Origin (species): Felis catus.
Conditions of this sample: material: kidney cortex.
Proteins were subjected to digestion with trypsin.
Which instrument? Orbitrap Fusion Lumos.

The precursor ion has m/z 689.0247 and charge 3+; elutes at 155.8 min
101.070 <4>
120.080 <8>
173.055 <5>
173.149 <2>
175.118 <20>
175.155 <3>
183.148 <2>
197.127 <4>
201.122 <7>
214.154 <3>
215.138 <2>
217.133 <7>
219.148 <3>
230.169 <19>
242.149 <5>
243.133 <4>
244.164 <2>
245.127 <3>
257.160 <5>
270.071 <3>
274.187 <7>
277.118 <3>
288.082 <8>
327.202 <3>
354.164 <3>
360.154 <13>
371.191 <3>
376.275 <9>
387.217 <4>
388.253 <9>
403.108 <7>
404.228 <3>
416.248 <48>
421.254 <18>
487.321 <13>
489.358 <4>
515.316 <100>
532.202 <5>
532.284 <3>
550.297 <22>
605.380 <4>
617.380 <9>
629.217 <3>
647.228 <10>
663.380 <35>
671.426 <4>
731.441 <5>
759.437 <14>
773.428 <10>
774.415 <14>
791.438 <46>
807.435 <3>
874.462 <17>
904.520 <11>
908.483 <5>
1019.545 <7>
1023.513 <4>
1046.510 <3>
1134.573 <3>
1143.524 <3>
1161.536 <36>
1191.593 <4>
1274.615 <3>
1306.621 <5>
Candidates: {"[+229.1629]-WVPFDGDDIQLEFVR": 0.99}
Intensity explained: 89% | Bonds covered: 13 of 14 | Order not fixed by the main ion series: P3-F4
Labelled peaks:
y1	175.118
y2	274.187
y3	421.254
y4	550.297
y5	663.380
y6	791.438
y7	904.520
y8	1019.545
y9	1134.573
y10	1191.593
y11	1306.621
b1	416.248
b2	515.316
b4	759.437
b5	874.462
b7	1046.510
b8	1161.536
b9	1274.615
y2-NH3	257.160
y3-NH3	404.228
y4-H2O	532.284
y6-H2O	773.428
y6-NH3	774.415
y6-H2O++	387.217
b8-H2O	1143.524
a1	388.253
a2	487.321
a4	731.441
internal-DG	173.055
internal-VP	197.127
internal-IQ-CO	214.154
internal-LE-CO	215.138
internal-PF-CO	217.133
internal-IQ	242.149
internal-LE	243.133
internal-PF	245.127
internal-EF	277.118
internal-DGD	288.082
internal-PFD	360.154
internal-QLE	371.191
internal-DGDD	403.108
internal-PFDGD	532.202
internal-PFDGDD	647.228
imm(Q)	101.070
imm(F)	120.080
whole tag	230.169